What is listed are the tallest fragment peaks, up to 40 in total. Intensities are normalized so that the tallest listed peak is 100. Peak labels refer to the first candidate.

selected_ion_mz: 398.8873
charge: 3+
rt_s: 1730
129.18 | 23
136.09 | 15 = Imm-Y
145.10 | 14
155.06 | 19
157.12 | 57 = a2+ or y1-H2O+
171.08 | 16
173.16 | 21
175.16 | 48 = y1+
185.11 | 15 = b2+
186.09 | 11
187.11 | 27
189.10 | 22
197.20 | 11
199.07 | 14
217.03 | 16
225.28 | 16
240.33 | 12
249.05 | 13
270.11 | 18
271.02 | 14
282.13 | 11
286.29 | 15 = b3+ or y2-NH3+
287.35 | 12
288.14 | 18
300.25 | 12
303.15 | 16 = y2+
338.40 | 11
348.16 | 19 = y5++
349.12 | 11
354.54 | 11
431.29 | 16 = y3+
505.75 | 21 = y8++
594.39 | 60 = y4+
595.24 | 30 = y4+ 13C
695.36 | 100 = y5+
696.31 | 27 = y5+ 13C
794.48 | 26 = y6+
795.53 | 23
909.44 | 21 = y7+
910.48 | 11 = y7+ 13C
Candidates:
#1 LATDVTYQKR: near certain
Mods: none | Calculated mass: 1193.6404 Da | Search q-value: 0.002

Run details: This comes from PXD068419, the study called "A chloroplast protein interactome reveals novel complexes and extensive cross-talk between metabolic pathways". Taxonomy: Chlamydomonas reinhardtii. The enzyme used for digestion was trypsin. Instrument: Orbitrap Fusion Lumos. MS2 resolution: low (0.5 m/z tolerance).